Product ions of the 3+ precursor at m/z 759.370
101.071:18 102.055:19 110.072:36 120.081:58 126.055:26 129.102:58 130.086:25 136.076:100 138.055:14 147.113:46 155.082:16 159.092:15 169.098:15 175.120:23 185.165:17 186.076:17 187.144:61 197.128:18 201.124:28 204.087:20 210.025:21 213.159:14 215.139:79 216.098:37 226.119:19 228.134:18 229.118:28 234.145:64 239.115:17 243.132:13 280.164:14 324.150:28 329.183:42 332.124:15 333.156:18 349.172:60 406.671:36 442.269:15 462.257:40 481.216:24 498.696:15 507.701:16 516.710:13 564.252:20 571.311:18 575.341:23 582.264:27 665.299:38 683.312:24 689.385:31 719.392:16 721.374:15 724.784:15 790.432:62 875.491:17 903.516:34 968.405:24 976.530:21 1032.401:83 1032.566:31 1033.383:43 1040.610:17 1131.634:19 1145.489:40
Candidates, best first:
  HTNQTTM(ox)SDLVEITNLIDSK | high
Mods: oxidation on M7
Formula: C94H158N26O37S
Theoretical neutral mass: 2275.1002 Da
Bond coverage: 15 of 19
Source protein: Enolase 4 (ENO4, A6NNW6)
Location: 495-514
Explained peaks: imm. Q = 101.07, imm. E = 102.06, imm. H = 110.07, y1-H2O+ = 129.10, y1-NH3+ = 130.09, y1+ = 147.11, LV-CO internal = 185.17, IT-CO internal = 187.14, IT-H2O internal = 197.13, DL-CO internal = 201.12, LV internal = 213.16, IT internal = 215.14, TN internal = 216.10, NL internal = 228.13, DL internal = 229.12, y2+ = 234.15, b2+ = 239.12, EI internal = 243.13, ITN internal = 329.18, b6-H2O++ = 333.16, y3+ = 349.17, b7-H2O++ = 406.67, ITNL internal = 442.27, y4+ = 462.26, b4+ = 481.22, b9-H2O++ = 507.70, b9++ = 516.71, b5-H2O+ = 564.25, y5+ = 575.34, b5+ = 582.26, b6-H2O+ = 665.30, b6+ = 683.31, y6+ = 689.39, y7+ = 790.43, y8+ = 903.52, b9-CH4SO+ = 968.41, b9+ = 1032.40, y9+ = 1032.57, y10+ = 1131.63, b10+ = 1145.49

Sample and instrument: The origin of the sample is Homo sapiens. Sample conditions: material: ejaculated spermatozoa. Digestion protease: trypsin. Fragmentation | HCD.